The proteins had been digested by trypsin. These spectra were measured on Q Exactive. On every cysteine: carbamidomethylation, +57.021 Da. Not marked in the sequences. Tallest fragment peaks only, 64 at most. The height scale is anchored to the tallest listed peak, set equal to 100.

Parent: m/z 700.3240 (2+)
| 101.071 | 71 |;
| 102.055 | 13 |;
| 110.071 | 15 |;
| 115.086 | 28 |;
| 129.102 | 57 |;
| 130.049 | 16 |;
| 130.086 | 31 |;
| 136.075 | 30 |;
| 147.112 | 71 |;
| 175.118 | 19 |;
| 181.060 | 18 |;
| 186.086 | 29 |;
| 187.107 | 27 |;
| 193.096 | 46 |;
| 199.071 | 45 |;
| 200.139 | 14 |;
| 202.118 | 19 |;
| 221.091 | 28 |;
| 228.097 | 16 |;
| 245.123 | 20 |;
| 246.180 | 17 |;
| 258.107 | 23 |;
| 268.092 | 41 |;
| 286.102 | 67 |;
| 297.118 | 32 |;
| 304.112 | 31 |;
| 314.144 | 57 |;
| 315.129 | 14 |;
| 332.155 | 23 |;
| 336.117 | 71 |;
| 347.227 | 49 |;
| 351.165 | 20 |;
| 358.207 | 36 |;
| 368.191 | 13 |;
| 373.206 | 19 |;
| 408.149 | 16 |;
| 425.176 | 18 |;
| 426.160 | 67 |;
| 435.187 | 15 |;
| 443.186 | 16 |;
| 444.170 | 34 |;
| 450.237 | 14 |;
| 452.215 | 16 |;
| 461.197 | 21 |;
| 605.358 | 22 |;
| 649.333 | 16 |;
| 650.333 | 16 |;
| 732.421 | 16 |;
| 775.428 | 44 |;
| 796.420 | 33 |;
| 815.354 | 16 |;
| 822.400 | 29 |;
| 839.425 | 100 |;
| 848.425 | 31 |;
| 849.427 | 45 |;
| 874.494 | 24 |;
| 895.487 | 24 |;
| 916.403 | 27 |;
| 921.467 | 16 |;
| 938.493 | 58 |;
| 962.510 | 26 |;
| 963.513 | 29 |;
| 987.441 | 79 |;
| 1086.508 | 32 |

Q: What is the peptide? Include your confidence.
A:
- ANQVATDTFSSMK (90%)

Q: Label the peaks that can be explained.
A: imm Q = 101.071 | y1-H2O = 129.102 | y1-NH3 = 130.086 | y1 = 147.112 | b2 = 186.086 | b3-NH3 = 297.118 | b3 = 314.144 | y4-NH3 = 435.187 | y4 = 452.215 | y7 = 815.354 | y8 = 916.403 | y9 = 987.441 | y10 = 1086.508

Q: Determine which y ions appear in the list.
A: y1, y4, y7, y8, y9 and y10.

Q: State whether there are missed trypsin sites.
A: None present.

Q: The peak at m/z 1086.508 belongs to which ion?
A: Assignment for m/z 1086.508: y10, i.e. the last 10 residues (VATDTFSSMK), charge 1+.

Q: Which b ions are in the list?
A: b2 and b3.